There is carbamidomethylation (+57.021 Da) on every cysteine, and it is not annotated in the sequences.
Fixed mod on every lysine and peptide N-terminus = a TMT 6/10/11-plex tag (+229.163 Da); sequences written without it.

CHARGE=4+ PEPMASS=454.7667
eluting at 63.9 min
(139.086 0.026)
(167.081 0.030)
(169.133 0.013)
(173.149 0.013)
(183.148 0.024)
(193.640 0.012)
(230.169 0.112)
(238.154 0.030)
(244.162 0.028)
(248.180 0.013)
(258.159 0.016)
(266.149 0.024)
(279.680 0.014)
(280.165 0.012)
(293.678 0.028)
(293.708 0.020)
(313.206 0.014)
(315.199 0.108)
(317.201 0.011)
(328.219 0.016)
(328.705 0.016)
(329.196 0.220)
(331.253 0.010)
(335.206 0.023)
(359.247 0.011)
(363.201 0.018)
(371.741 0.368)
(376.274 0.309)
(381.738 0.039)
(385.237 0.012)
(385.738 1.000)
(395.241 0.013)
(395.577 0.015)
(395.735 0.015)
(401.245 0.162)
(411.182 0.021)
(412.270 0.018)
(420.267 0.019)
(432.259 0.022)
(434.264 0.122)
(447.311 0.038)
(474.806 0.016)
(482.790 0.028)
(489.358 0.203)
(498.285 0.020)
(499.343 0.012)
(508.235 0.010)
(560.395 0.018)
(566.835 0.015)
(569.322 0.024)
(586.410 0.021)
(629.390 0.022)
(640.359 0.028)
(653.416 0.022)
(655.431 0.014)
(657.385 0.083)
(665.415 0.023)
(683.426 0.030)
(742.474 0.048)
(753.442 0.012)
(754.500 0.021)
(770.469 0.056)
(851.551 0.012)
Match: REAALPPVS[+79.9663]PLK
Reliability: 0.99
Modifications: phosphorylation on S9; Molecular formula: C74[13C]8H141N18[15N]2O23P; Calculated monoisotopic mass: 1815.0425 Da; Error: -2.7 ppm; Backbone bonds with an ion: 10 of 11; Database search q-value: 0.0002; Taxon: Homo sapiens; Order not shown by the fragments: V8-S9
Fragment matches: b5(2+) 385.74, y1 376.27, b4(2+) 329.20, y2 489.36, b6(2+) 434.26, cleaved tag 230.17, b4 657.39, b5 770.47, a5 742.47, b7(2+) 482.79, b4-17 640.36, b3(2+) 293.68, b3-17 569.32, a4 629.39, y5-98 754.50, y3 586.41, b2-17 498.29, y3(2+) 293.71, y4-98(2+) 328.22, b2(2+) 258.16, y7-98(2+) 474.81, b9-98(2+) 566.84, y4-98 655.43, b5-17 753.44, b1(2+) 193.64, y6-98 851.55, y1-17 359.25

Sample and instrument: The sample analysed here came from Homo sapiens. Protease for the digest: trypsin. Acquired on Q Exactive.